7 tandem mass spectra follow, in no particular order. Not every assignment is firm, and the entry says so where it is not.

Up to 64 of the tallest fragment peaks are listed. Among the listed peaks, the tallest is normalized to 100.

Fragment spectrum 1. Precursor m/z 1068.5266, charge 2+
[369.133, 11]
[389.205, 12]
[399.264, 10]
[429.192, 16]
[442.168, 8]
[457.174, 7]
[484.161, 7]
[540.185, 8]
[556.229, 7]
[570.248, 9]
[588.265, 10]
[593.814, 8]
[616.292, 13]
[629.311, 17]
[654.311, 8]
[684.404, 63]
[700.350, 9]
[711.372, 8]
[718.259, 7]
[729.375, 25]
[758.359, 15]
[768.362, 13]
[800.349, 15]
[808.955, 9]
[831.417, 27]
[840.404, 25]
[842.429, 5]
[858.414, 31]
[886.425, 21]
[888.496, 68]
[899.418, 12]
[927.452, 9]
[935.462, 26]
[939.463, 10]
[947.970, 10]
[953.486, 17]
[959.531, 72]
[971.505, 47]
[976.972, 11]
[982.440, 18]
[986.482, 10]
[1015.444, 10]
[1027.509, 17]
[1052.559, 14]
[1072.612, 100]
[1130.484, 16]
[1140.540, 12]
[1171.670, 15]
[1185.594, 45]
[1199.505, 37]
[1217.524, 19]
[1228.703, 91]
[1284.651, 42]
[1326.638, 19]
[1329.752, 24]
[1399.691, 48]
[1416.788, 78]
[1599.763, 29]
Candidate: GLEEC[Carbamidomethyl]MSTGVLAGFPVVDVR
Probability correct: 90%
Monoisotopic mass: 2135.0391 Da
Observed mass: 2135.039 Da
Peak annotations:
684.404 → y6
888.496 → y8
959.531 → y9
1072.612 → y10
1171.670 → y11
1228.703 → y12
1329.752 → y13
1416.788 → y14
429.192 → b4

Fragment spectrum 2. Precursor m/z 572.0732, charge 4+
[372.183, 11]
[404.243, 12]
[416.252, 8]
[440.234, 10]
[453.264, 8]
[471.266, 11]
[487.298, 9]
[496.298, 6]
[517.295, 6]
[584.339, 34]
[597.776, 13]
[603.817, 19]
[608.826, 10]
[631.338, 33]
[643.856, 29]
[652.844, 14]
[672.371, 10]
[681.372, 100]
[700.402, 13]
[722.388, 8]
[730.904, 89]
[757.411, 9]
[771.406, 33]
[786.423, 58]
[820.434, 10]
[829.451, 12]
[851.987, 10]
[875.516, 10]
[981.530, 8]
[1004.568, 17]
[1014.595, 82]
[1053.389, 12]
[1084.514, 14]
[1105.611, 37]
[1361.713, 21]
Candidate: LSGGVAVIQVGAQTETELKEKK
Probability correct: 90%
Monoisotopic mass: 2284.2638 Da
Observed mass: 2284.264 Da
Peak annotations:
404.243 → y3
875.516 → y7
1004.568 → y8
1105.611 → y9
652.844 → y11++
1361.713 → y12
681.372 → y12++
730.904 → y13++
584.339 → b7
608.826 → y10-NH3++
643.856 → y11-H2O++
672.371 → y12-H2O++
722.388 → y13-NH3++
786.423 → y14-NH3++

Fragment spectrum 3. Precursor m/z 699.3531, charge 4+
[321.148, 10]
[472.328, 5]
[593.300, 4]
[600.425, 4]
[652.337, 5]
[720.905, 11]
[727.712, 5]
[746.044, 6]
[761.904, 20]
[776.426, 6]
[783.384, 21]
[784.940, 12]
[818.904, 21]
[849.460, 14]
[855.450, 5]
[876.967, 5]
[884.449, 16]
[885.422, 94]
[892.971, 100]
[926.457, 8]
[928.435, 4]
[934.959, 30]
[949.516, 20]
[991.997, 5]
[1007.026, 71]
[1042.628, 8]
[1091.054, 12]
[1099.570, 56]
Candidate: GAGYTFGQDISEQFNHTNNLKLIAR
Probability correct: 90%
Monoisotopic mass: 2793.3834 Da
Observed mass: 2793.383 Da
Peak annotations:
472.328 → y4
600.425 → y5
1042.628 → y9
720.905 → y12++
784.940 → y13++
849.460 → y14++
892.971 → y15++
949.516 → y16++
1007.026 → y17++
1099.570 → y19++
776.426 → y13-NH3++
884.449 → y15-NH3++
1091.054 → y19-NH3++

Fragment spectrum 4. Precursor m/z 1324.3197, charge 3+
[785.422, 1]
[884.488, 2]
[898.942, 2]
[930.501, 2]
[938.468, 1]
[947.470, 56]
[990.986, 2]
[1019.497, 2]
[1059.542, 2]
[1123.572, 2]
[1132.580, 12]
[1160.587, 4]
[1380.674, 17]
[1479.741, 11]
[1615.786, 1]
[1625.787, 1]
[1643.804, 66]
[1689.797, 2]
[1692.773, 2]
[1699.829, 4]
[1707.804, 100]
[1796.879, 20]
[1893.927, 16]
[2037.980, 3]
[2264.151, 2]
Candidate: LDMSEFM[Oxidation]ERHTVSKLIGSPPGYVGYTEGGQLTEAVR
Probability correct: 45%
Close rivals: LDM[Oxidation]SEFMERHTVSKLIGSPPGYVGYTEGGQLTEAVR (confidence 40%)
The fragments leave the site open.
Observed mass: 3969.937 Da
Peak annotations under the best match:
930.501 → y9
1059.542 → y10
1160.587 → y11
1380.674 → y13
1479.741 → y14
1699.829 → y16
1796.879 → y17
898.942 → y17++
1893.927 → y18
947.470 → y18++
990.986 → y19++
2037.980 → y20
1019.497 → y20++
2264.151 → y22
1132.580 → y22++
1625.787 → y15-NH3
938.468 → y18-H2O++
1123.572 → y22-H2O++

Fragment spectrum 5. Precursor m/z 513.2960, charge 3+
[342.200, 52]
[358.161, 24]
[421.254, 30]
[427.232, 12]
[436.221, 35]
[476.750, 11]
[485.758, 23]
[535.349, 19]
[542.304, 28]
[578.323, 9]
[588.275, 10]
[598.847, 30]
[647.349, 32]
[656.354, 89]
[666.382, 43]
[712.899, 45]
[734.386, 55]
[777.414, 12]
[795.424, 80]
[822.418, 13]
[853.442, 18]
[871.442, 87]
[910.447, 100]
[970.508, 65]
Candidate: LLDLIVHSLYSHK
Probability correct: 99%
Monoisotopic mass: 1536.8664 Da
Observed mass: 1536.866 Da
Peak annotations:
647.349 → y5
734.386 → y6
871.442 → y7
436.221 → y7++
970.508 → y8
485.758 → y8++
542.304 → y9++
598.847 → y10++
656.354 → y11++
712.899 → y12++
342.200 → b3
853.442 → y7-H2O
476.750 → y8-H2O++

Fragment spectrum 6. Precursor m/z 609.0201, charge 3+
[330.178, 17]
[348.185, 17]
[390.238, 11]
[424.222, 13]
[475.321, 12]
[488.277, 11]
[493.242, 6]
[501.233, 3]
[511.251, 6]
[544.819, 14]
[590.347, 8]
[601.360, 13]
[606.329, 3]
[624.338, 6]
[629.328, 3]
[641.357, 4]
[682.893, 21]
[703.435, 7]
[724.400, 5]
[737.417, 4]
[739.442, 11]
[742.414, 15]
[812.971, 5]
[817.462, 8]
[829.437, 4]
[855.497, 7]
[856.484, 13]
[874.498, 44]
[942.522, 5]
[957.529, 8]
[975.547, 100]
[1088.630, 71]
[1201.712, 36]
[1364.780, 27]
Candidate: LSFLYLITGNLDKLSK
Probability correct: 99%
Monoisotopic mass: 1824.0397 Da
Observed mass: 1824.038 Da
Peak annotations:
475.321 → y4
590.347 → y5
703.435 → y6
874.498 → y8
975.547 → y9
488.277 → y9++
1088.630 → y10
544.819 → y10++
1201.712 → y11
601.360 → y11++
1364.780 → y12
682.893 → y12++
739.442 → y13++
812.971 → y14++
856.484 → y15++
624.338 → b5
737.417 → b6
957.529 → y9-H2O
330.178 → b3-H2O
606.329 → b5-H2O
390.238 → LYL internal
424.222 → FLY internal
511.251 → SFLY internal

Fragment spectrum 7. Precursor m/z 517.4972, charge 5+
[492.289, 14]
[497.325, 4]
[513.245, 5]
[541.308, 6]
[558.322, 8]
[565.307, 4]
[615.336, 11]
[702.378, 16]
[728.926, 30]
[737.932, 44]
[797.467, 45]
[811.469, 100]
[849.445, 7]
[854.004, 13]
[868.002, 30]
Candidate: ARVGLKNPNRPIASFIFSGPTGVGK
Probability correct: 90%
Monoisotopic mass: 2582.4445 Da
Observed mass: 2582.450 Da
Peak annotations:
558.322 → y6
615.336 → y7
702.378 → y8
849.445 → y9
497.325 → b5
737.932 → b14++
492.289 → b14+++
811.469 → b15++
541.308 → b15+++
868.002 → b16++
728.926 → b14-H2O++

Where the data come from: Source organism: Arabidopsis thaliana. Strep-Tactin XT affinity purification, SDS-PAGE, 6 gel slices per lane, in-gel trypsin digestion, nanoLC C18 100 min gradient, Q Exactive data-dependent MS/MS. Cleavage enzyme: trypsin. Tandem mass spectra were obtained on Q Exactive.